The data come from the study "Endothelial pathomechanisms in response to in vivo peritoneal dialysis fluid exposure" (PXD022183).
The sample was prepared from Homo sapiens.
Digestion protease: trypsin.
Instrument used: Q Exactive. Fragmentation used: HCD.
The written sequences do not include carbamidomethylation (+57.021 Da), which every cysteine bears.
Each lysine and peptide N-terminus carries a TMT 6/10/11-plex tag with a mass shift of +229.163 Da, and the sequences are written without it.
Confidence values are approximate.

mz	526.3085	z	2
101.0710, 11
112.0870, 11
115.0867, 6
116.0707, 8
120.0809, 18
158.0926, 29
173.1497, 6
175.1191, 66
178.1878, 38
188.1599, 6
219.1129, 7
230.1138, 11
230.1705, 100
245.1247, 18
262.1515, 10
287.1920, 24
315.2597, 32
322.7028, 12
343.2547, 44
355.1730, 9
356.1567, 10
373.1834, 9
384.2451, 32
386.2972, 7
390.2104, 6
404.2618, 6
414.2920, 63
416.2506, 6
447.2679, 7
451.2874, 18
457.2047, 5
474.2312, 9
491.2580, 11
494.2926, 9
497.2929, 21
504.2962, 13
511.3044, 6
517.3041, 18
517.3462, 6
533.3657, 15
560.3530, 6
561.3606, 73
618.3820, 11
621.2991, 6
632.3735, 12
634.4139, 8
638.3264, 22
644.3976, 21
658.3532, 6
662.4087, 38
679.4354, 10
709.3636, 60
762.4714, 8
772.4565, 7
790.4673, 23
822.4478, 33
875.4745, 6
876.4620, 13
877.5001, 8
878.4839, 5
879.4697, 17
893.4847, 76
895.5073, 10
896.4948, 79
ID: LAFTQSR
Conf.: near certain, 99%
Precursor error: -0.0 ppm
Intensity explained: 59%
Bonds covered: 6 of 6
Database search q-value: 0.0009
Taxon: Homo sapiens
Neutral mass: 1050.602 Da
Peaks accounted for: 101.0710 is imm. Q; 112.0870 is imm. R-NH3; 120.0809 is imm. F; 158.0926 is y1-NH3; 175.1191 is y1; 219.1129 is internal AF; 230.1138 is internal TQ; 230.1705 is cleaved tag; 245.1247 is y2-NH3; 262.1515 is y2; 315.2597 is a1; 343.2547 is b1; 373.1834 is y3-NH3; 386.2972 is a2; 390.2104 is y3; 414.2920 is b2; 474.2312 is y4-NH3; 491.2580 is y4; 517.3041 is precursor-H2O^2+; 533.3657 is a3; 561.3606 is b3; 621.2991 is y5-NH3; 634.4139 is a4; 638.3264 is y5; 644.3976 is b4-H2O; 662.4087 is b4; 709.3636 is y6; 762.4714 is a5; 772.4565 is b5-H2O; 790.4673 is b5; 877.5001 is b6